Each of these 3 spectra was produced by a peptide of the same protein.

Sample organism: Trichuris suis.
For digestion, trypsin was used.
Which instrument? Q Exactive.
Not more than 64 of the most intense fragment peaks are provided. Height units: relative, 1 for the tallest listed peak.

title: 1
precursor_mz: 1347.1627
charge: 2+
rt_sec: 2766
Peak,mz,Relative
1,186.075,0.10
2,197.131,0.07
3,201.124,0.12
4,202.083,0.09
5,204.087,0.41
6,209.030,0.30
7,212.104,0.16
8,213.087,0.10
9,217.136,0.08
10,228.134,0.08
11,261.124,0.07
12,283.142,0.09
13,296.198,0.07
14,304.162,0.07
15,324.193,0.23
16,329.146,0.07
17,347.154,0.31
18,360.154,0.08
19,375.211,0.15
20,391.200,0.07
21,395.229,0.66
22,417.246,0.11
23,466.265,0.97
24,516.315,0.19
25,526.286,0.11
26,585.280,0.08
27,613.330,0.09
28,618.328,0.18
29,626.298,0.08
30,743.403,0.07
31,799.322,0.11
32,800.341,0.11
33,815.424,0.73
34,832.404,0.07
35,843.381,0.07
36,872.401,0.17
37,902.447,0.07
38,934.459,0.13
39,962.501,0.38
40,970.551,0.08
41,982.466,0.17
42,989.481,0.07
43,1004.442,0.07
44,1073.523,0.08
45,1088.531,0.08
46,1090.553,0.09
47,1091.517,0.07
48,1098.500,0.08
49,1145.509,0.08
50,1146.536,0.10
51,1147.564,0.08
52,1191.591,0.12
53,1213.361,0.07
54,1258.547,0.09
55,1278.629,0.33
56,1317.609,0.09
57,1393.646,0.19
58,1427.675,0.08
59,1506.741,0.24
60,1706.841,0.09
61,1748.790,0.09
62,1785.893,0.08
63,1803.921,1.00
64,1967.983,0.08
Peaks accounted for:
* 201.12 = internal SL
* 261.12 = internal YP
* 296.20 = a(3)
* 304.16 = y(2)
* 324.19 = b(3)
* 395.23 = b(4)
* 417.25 = y(3)
* 466.27 = b(5)
* 516.32 = y(4)
* 526.29 = internal PSLLD
* 613.33 = y(5)-H2O
* 626.30 = b(6)
* 815.42 = y(7)
* 872.40 = b(8)-H2O
* 902.45 = y(16)^2
* 962.50 = y(8)
* 1073.52 = y(9)-NH3
* 1090.55 = y(9)
* 1191.59 = y(10)
* 1278.63 = y(11)
* 1393.65 = y(12)
* 1506.74 = y(13)
* 1706.84 = y(15)
* 1785.89 = y(16)-H2O
* 1803.92 = y(16)
Best match: [-17.0265]-QVIAAC[+57.0215]TYPSLLDSTQFPSDVIER
Assignment confidence: confident, 99%
Next best: none close

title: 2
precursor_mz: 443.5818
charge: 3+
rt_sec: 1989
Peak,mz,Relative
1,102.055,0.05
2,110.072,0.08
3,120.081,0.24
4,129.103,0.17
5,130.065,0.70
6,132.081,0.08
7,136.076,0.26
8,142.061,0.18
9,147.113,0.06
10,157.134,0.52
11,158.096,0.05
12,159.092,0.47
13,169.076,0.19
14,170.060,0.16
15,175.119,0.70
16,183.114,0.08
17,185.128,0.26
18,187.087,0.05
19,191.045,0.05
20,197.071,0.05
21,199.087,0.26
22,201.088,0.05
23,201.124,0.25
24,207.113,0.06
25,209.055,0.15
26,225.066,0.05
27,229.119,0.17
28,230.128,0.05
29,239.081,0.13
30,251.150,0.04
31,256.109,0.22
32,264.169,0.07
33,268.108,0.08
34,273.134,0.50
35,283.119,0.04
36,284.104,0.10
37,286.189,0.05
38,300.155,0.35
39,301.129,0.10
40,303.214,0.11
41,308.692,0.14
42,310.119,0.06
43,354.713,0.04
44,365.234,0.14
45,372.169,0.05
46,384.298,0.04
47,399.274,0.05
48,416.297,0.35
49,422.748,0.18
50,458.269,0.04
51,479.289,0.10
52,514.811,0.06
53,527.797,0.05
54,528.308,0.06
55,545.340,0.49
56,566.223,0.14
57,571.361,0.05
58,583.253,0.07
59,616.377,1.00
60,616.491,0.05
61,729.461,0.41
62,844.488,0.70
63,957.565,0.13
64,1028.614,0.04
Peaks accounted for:
* 102.06 = imm. E
* 157.13 = internal AL-CO
* 159.09 = imm. W
* 175.12 = y(1)
* 185.13 = internal AL
* 201.09 = internal AE
* 201.12 = internal LD-CO
* 229.12 = internal LD
* 264.17 = y(4)-H2O^2
* 273.13 = a(2)
* 283.12 = b(2)-H2O
* 284.10 = b(2)-NH3
* 286.19 = y(2)-NH3
* 300.16 = internal ALD
* 301.13 = b(2)
* 303.21 = y(2)
* 308.69 = y(5)^2
* 365.23 = y(6)^2
* 372.17 = b(3)
* 399.27 = y(3)-NH3
* 416.30 = y(3)
* 422.75 = y(7)^2
* 479.29 = y(8)^2
* 514.81 = y(9)^2
* 528.31 = y(4)-NH3
* 545.34 = y(4)
* 583.25 = b(5)-NH3
* 616.38 = y(5)
* 729.46 = y(6)
* 844.49 = y(7)
* 957.57 = y(8)
* 1028.61 = y(9)
Best match: NWALDIAELKR
Assignment confidence: confident, 99%
Next best: none close

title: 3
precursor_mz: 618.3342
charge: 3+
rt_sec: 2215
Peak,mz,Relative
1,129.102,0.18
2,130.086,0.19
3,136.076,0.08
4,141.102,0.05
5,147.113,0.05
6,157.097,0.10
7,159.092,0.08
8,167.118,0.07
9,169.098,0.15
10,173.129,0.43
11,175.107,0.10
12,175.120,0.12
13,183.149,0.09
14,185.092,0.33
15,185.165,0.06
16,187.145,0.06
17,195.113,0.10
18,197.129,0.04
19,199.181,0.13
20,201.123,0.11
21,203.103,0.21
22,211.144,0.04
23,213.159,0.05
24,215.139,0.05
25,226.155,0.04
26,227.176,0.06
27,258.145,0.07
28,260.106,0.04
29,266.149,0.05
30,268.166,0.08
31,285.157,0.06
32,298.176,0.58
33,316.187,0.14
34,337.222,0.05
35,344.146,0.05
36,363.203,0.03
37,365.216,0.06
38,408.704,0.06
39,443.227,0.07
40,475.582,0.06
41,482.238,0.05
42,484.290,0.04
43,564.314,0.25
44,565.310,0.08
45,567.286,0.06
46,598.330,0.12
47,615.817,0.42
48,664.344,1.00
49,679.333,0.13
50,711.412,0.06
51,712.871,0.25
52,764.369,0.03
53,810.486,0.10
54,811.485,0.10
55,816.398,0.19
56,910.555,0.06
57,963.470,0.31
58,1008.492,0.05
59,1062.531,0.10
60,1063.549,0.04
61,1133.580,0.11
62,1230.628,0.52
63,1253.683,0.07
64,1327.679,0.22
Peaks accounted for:
* 141.10 = internal PA-CO
* 167.12 = internal PP-CO
* 169.10 = internal PA
* 175.11 = a(2)
* 175.12 = y(1)
* 183.15 = internal LP-CO
* 185.09 = b(2)-H2O
* 187.15 = internal TI-CO
* 195.11 = internal PP
* 197.13 = internal TI-H2O
* 199.18 = internal IL-CO
* 203.10 = b(2)
* 211.14 = internal LP
* 215.14 = internal TI
* 227.18 = internal IL
* 266.15 = internal PPA
* 268.17 = internal PAV
* 298.18 = b(3)-H2O
* 316.19 = b(3)
* 363.20 = internal PPPA
* 365.22 = internal PPAV
* 408.70 = y(6)^2
* 482.24 = y(7)^2
* 564.31 = y(4)
* 567.29 = y(9)^2
* 615.82 = y(10)^2
* 664.34 = y(11)^2
* 712.87 = y(12)^2
* 816.40 = y(6)
* 963.47 = y(7)
* 1062.53 = y(8)
* 1133.58 = y(9)
* 1230.63 = y(10)
* 1327.68 = y(11)
Best match: TTILPPPAVFHDFIER
Assignment confidence: confident, 99%
Next best: none close
Another precursor seems to contribute: SIGVQLDDLVVLGGHSIK, 3+, precursor 617.35. Ions: y(1) 147.11, b(2) 201.12, b(3) 258.15, y(4) 484.29, y(6) 598.33, y(7) 711.41, y(8) 810.49

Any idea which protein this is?
alanine transaminase (M513_07294, A0A085M3H1).

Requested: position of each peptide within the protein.
QVIAACTYPSLLDSTQFPSDVIER (235-258), NWALDIAELKR (365-375), TTILPPPAVFHDFIER (619-634).

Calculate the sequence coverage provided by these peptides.
The peptides cover 51 of the 647 residues, i.e. 8%.